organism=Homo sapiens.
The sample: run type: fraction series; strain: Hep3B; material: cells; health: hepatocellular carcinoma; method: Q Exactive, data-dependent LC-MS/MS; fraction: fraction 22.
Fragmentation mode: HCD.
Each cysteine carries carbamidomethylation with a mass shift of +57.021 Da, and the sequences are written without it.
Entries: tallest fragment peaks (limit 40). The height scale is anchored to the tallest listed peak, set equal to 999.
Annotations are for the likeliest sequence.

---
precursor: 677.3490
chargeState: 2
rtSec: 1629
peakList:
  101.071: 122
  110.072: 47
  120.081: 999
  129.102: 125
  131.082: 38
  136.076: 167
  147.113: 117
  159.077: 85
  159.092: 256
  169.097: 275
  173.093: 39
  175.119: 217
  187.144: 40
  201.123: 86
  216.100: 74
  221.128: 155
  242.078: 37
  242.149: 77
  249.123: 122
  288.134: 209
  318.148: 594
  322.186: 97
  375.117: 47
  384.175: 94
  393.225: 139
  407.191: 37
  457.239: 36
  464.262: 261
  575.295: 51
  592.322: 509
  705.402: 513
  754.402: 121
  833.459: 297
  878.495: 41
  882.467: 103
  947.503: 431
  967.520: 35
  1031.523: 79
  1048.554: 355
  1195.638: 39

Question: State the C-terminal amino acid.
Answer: R = arginine.

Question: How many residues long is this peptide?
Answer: 12 amino acid residues.

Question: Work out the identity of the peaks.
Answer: 101.071: Q immonium, 120.081: F immonium, 131.082: a2, 159.077: b2, 175.119: y1, 216.100: int TN, 221.128: int TF-CO, 242.149: int QI, 249.123: int TF, 288.134: b3-H2O, 322.186: y2, 393.225: y3, 407.191: b4, 457.239: int TNQI, 464.262: y4, 575.295: y5-NH3, 592.322: y5, 705.402: y6, 833.459: y7, 947.503: y8, 1031.523: y9-NH3, 1048.554: y9, 1195.638: y10

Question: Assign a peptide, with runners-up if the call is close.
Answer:
#1 GTFTNQIQAAFR (very strong, 99%)